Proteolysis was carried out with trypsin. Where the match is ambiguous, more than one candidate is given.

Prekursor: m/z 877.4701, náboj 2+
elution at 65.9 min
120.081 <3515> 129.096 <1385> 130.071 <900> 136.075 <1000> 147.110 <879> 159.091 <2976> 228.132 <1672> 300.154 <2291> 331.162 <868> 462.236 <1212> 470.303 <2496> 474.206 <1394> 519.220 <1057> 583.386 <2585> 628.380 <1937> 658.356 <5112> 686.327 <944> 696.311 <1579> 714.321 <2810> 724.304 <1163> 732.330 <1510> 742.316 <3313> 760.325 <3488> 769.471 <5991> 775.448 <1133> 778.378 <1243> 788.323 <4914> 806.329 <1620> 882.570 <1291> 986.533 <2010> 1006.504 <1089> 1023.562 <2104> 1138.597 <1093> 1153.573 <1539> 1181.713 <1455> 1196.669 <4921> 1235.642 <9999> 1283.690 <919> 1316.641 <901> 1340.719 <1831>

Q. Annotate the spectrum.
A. 147.110 (y1), 159.091 (imm W), 228.132 (b2), 462.236 (y3), 658.356 (y5), 986.533 (y8), 1196.669 (y10), 1283.690 (y11), 1340.719 (y12)

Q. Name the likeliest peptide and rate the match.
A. LNWGSPLSQLPVWEK (0.99)

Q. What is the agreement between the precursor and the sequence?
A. theoretical_mz=877.4672; error=+3.3 ppm.